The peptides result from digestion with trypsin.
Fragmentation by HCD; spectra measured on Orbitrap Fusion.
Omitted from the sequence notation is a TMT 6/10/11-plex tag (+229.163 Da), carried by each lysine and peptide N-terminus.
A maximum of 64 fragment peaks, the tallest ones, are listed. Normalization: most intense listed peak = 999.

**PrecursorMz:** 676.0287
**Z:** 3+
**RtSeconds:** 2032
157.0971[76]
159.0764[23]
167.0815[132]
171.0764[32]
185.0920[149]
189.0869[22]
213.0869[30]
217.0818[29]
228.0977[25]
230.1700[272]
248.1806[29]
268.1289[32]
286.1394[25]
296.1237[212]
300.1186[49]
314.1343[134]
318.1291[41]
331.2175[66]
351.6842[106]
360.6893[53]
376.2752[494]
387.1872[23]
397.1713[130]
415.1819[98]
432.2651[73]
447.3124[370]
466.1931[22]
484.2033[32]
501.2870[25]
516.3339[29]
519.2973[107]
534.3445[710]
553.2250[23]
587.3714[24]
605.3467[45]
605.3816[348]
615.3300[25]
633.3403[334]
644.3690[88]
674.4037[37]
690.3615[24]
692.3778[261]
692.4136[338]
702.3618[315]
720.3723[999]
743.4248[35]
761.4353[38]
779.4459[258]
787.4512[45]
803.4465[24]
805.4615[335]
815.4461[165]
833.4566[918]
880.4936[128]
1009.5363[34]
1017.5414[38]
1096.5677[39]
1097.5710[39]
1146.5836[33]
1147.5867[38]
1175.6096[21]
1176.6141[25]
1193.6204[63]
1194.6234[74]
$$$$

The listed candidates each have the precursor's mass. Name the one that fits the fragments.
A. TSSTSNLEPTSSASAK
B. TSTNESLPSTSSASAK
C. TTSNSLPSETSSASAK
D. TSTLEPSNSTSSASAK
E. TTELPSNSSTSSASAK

Answer: C, TTSNSLPSETSSASAK. Matched fragment ions of the b and y series: 9 for A, 11 for B, 18 for C, 12 for D and 11 for E.

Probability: 0.99
Fragment annotation: internal PS-CO (157.0971), internal SA (159.0764), internal PS-H2O (167.0815), internal TS-H2O (171.0764), internal PS (185.0920), internal TS (189.0869), internal SE (217.0818), whole tag (230.1700), internal PSE-H2O (296.1237), internal SET-H2O (300.1186), internal PSE (314.1343), internal SET (318.1291), b1 (331.2175), y1 (376.2752), internal PSET (415.1819), b2 (432.2651), y2 (447.3124), b3-H2O (501.2870), y3-H2O (516.3339), b3 (519.2973), y3 (534.3445), y4-H2O (587.3714), a4 (605.3467), y4 (605.3816), b4-H2O (615.3300), b4 (633.3403), y5-H2O (674.4037), a5 (692.3778), y5 (692.4136), b5-H2O (702.3618), b5 (720.3723), y6-H2O (761.4353), y6 (779.4459), a6 (805.4615), b6-H2O (815.4461), b6 (833.4566), y7 (880.4936), y8 (1009.5363), b8 (1017.5414), y9 (1096.5677), y9 isotope (1097.5710), b9 (1146.5836), b9 isotope (1147.5867), y10-H2O (1175.6096), y10-H2O isotope (1176.6141), y10 (1193.6204), y10 isotope (1194.6234)